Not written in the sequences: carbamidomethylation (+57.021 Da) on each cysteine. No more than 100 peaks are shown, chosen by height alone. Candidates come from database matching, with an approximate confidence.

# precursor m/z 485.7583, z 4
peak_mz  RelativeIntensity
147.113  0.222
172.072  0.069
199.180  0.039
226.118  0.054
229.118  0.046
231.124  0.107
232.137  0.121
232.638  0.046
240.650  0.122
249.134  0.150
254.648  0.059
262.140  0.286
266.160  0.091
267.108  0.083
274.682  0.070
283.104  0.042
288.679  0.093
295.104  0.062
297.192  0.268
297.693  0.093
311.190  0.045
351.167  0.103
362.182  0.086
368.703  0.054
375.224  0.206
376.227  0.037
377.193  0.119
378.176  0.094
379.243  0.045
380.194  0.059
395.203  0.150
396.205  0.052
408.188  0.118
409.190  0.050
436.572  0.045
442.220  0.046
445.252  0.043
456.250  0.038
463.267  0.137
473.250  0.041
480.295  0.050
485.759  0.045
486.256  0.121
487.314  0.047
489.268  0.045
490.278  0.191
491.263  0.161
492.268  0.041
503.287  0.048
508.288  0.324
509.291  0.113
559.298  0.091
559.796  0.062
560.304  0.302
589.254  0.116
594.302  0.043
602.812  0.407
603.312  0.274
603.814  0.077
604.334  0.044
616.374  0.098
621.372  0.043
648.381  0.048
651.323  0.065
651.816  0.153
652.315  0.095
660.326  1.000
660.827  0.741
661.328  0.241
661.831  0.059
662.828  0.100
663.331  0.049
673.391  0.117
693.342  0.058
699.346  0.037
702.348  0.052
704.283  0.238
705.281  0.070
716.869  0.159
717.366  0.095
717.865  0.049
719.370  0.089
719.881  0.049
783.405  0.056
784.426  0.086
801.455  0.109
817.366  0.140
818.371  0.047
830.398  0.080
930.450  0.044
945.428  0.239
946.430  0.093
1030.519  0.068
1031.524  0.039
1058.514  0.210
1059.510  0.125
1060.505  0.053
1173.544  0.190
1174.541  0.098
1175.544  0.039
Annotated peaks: 147.11 -> y1 +K, 262.14 -> y2 +D, 375.22 -> y3 +L, 503.29 -> y4 +Q, 559.30 -> y9²⁺, 602.81 -> y10²⁺ +S, 660.33 -> y11²⁺ +N[+0.9840], 716.87 -> y12²⁺ +L, 266.16 -> b2 +KH, 395.20 -> b3 +E, 508.29 -> b4 +L, 254.65 -> b4²⁺, 621.37 -> b5 +L, 311.19 -> b5²⁺, 368.70 -> b6²⁺ +N[+0.9840], 662.83 -> b11²⁺, 442.22 -> b11³⁺, 719.37 -> b12²⁺ +L, 783.41 -> b13²⁺ +Q, 594.30 -> y10-NH3²⁺, 651.32 -> y11-H2O²⁺, 651.82 -> y11-NH3²⁺, 249.13 -> b2-NH3, 377.19 -> b3-H2O, 378.18 -> b3-NH3, 490.28 -> b4-H2O, 491.26 -> b4-NH3, 480.30 -> a4, 485.76 -> precursor⁴⁺, 229.12 -> int LN[+0.9840], 267.11 -> int HE, 362.18 -> int HEL-H2O, 380.19 -> int HEL, 376.23 -> y3 iso1, 396.21 -> b3 iso1, 492.27 -> b4-NH3 iso1, 509.29 -> b4 iso1, 559.80 -> y9²⁺ iso1, 603.31 -> y10²⁺ iso1, 603.81 -> y10²⁺ iso2, 652.32 -> y11-NH3²⁺ iso1, 660.83 -> y11²⁺ iso1, 661.33 -> y11²⁺ iso2, 661.83 -> y11²⁺ iso3, 663.33 -> b11²⁺ iso1, 717.37 -> y12²⁺ iso1, 717.87 -> y12²⁺ iso2
Candidate: KHELLN[+0.9840]STREDLQLDK - 99%
Modifications: deamidation on N6 | Elemental formula: C82H138N24O30 | Neutral mass: 1939.004 Da | Order taken from the database: K1-H2, T8-D11

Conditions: Organism of origin: Homo sapiens. Conditions of this sample: strain: U2OS; treatment: hydroxyurea; time: 24 h; extract: His10-SUMO-2 conjugate purification (denaturing). The digest was prepared with trypsin. Fragmentation used: HCD.